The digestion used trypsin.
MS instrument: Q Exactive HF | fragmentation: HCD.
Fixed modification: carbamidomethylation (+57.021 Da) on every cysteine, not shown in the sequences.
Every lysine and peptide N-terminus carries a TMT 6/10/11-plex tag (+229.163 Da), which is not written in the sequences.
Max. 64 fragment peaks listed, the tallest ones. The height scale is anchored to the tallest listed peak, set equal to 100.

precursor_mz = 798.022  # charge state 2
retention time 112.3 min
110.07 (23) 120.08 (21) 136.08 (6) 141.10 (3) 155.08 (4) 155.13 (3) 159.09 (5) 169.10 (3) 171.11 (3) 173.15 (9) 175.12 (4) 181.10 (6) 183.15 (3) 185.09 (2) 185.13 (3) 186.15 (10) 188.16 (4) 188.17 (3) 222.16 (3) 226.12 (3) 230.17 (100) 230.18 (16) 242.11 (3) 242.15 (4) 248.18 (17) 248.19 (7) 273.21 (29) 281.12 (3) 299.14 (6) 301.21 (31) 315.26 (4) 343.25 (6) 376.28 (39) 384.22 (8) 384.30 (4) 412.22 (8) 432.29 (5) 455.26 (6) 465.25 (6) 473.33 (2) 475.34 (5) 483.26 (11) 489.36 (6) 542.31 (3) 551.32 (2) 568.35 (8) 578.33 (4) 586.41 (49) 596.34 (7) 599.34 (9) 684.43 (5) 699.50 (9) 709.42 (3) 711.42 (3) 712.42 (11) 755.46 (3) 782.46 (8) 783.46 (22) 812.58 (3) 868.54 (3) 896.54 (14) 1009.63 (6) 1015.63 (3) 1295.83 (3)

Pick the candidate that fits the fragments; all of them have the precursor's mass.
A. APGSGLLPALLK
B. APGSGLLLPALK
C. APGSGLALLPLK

C

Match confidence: almost certain
Peak identities:
230.17 tag ion
586.41 y3
376.28 y1
301.21 b1
273.21 a1
783.46 b7
896.54 b8
712.42 b6
483.26 PGSGLA internal
699.50 y4
599.34 b5
412.22 PGSGL internal
299.14 PGSG internal
489.36 y2
1009.63 b9
684.43 a6
242.15 GLA internal
242.11 PGS internal
812.58 y5
755.46 a7
542.31 b4
868.54 a8